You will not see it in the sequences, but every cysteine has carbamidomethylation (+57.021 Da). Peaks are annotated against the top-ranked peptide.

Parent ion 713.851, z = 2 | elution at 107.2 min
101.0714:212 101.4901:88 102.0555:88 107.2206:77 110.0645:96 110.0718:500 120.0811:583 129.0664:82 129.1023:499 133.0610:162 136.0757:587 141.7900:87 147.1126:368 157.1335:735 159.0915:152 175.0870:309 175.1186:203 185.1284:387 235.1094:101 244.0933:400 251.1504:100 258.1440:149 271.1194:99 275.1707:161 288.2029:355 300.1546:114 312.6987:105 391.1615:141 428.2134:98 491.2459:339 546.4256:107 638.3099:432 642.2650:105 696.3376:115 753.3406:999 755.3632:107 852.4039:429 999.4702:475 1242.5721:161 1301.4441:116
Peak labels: [(101.0714, "Q immonium"), (102.0555, "E immonium"), (120.0811, "F immonium"), (129.1023, "y1-H2O"), (147.1126, "y1"), (157.1335, "a2"), (185.1284, "b2"), (235.1094, "internal-FS"), (244.0933, "internal-DQ"), (258.1440, "y2-NH3"), (275.1707, "y2"), (300.1546, "b3"), (391.1615, "internal-DQF"), (428.2134, "b4"), (491.2459, "y4"), (638.3099, "y5"), (753.3406, "y6"), (852.4039, "y7"), (999.4702, "y8"), (1242.5721, "y10")]
Suggested sequence: ALDQFVN[+0.9840]FSEQK
Confidence in the match: 99%
PTMs: deamidation on N7
Chemical formula: C64H95N15O22
Monoisotopic mass: 1425.6776 Da
Share of listed intensity explained: 66%
Bond coverage: 9 of 11
Protein: Structural maintenance of chromosomes protein 3 (SMC3, Q9UQE7)
Species: Homo sapiens
Neutral mass: 1425.687 Da

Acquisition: This one is from Homo sapiens. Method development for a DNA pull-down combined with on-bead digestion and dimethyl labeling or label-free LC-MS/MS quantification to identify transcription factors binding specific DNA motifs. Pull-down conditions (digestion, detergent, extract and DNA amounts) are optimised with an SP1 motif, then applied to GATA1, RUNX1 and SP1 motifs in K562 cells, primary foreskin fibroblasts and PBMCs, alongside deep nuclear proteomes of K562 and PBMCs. Protein cleavage by trypsin. Which fragmentation method? HCD.